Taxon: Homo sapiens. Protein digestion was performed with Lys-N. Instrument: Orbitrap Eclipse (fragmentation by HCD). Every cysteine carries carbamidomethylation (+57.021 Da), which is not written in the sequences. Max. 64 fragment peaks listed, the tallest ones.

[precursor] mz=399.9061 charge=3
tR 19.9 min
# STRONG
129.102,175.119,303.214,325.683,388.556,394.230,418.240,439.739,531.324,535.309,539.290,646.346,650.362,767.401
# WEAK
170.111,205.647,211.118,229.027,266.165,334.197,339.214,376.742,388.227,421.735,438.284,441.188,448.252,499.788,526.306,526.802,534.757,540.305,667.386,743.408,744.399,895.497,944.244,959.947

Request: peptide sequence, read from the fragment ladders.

The 3+ precursor at m/z 399.9061 corresponds to a neutral mass of 1196.696 Da.

y series from the C-terminal end, starting value H2O + H+ (19.018):
y1 175.119: +156.101 = R
y2 303.214: +128.095 = K
y3 418.240: +115.026 = D
y4 531.324: +113.084 = L/I
y5 646.346: +115.022 = D
y6 743.408: +97.062 = P
Mass difference, last y ion to MH+: 454.30 = residues left unassigned

b series, read from the N-terminus, starting from a proton (1.007):
b? 667.386: +666.379 = residues left unassigned
b? 895.497: +228.111 = tentatively D + L/I, or E + V, or M + P, order unknown
What remains between the final b ion and the whole peptide (MH+, less water)? 284.20 = tentatively K + R, order unknown

These singly charged ions give only part of the sequence: <gap 454.30>PDLDKR. Each L may be isoleucine.

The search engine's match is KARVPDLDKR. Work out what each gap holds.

454.30: KARV, 454.302 by calculation
The whole peptide comes to 1196.699 Da, against 1196.696 measured.

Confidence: 99%
Ion assignments: 303.214 = y2, 535.309 = y9 2+, 394.230 = p-NH3 3+, 175.119 = y1, 325.683 = b6-NH3 2+, 650.362 = b6-NH3, 531.324 = y4, 418.240 = y3, 646.346 = y5, 439.739 = b8-NH3 2+, 266.165 = y4 2+, 743.408 = y6, 448.252 = b8 2+, 438.284 = b4-NH3, 667.386 = b6, 334.197 = b6 2+, 499.788 = y8 2+, 170.111 = b3-NH3 2+, 895.497 = b8, 339.214 = b3-NH3, 526.306 = y9-H2O 2+, 421.735 = y7 2+